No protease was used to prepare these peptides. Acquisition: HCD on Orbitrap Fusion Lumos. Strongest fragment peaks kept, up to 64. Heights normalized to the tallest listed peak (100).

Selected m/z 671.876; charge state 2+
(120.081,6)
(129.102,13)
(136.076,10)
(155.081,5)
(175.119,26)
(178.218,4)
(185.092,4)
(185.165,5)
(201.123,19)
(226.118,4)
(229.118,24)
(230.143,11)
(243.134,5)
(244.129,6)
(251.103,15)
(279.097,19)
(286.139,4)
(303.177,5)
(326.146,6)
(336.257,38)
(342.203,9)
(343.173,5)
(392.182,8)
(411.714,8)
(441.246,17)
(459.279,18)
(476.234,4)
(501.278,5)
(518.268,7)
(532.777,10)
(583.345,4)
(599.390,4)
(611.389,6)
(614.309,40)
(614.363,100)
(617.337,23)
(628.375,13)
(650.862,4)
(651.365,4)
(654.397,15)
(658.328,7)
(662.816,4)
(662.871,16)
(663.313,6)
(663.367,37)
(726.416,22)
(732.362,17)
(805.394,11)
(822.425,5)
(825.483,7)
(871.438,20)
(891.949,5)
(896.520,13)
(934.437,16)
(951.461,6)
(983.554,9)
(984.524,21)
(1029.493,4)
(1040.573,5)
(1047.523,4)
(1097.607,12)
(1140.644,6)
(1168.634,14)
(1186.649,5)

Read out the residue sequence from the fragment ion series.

The precursor appears at m/z 671.876 with charge 2+; its neutral mass is 1341.737 Da.

Reading from the C-terminal end, the y series starts at water plus a proton (19.018):
y1 175.119: +156.101 = R
y2 303.177: +128.058 = Q
y 518.268: +215.091 = perhaps N + T, or Q + S (order unknown)
y 617.337: +99.069 = V
y 732.362: +115.025 = D
The last y ion falls 610.38 short of MH+, which corresponds to a stretch that the mass alone does not identify

b-ion ladder, read starting at the N-terminus, from a single proton (1.007):
b2 229.118: +228.111 = perhaps D + L/I, or E + V, or M + P (order unknown)
b3 342.203: +113.085 = L/I
b5 611.389: +269.186 = perhaps L/I + R (order unknown)
b6 726.416: +115.027 = D
b7 825.483: +99.067 = V
b8 896.520: +71.037 = A
b9 983.554: +87.034 = S
b10 1040.573: +57.019 = G
b11 1168.634: +128.061 = Q
MH+ - H2O - last b ion: 156.10 = R

The steps fix (228.111 Da)L(269.186 Da)DVASGQR, where a mass stands for residues that they leave open. L is written for L/I.

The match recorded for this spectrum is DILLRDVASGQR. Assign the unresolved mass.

- DI: calculated 228.111, observed 228.111
- LR: calculated 269.185, observed 269.186
Its calculated mass is 1341.736 Da, and the precursor gives 1341.737.

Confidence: 99%
Identified fragments:
175.119: y1
201.123: a2
229.118: b2
286.139: internal DVA
303.177: y2
342.203: b3
343.173: y3-NH3
501.278: y9++
518.268: y5
611.389: b5
614.363: y11++
617.337: y6
662.871: parent-H2O++
663.367: parent-NH3++
726.416: b6
732.362: y7
825.483: b7
871.438: y8-NH3
896.520: b8
983.554: b9
984.524: y9-NH3
1040.573: b10
1097.607: y10-NH3
1140.644: a11
1168.634: b11